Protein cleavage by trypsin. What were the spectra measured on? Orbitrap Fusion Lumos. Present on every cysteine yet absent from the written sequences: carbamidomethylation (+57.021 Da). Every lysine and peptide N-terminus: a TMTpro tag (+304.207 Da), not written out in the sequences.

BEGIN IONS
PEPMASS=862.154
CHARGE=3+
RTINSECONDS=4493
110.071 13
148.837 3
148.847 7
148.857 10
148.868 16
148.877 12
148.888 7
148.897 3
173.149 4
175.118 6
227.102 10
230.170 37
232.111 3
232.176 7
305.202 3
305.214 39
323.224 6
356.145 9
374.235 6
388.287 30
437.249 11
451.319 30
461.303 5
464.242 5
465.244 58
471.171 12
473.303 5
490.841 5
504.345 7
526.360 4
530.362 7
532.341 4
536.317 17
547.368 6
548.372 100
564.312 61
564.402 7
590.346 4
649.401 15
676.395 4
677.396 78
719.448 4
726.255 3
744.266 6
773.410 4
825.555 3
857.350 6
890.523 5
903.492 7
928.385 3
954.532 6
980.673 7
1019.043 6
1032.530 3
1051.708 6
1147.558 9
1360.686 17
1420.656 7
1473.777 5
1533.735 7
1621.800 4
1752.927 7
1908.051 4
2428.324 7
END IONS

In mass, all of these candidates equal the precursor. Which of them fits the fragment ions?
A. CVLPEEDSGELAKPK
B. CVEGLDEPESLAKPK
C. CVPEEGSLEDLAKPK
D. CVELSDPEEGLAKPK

A, which is CVLPEEDSGELAKPK.

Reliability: 0.99
Annotated peaks: 227.102 PE internal | 305.214 tag ion | 356.145 PEE internal | 437.249 a1 | 451.319 y1 | 465.244 b1 | 471.171 PEED internal | 490.841 y3++ | 504.345 AK internal | 526.360 y4++ | 530.362 y2-H2O | 536.317 a2 | 548.372 y2 | 564.312 b2 | 649.401 a3 | 677.396 b3 | 719.448 y8++ | 903.492 b5 | 954.532 y12++ | 980.673 y3 | 1019.043 b13++ | 1032.530 b6 | 1051.708 y4 | 1147.558 b7 | 1420.656 b10 | 1533.735 b11 | 1908.051 y12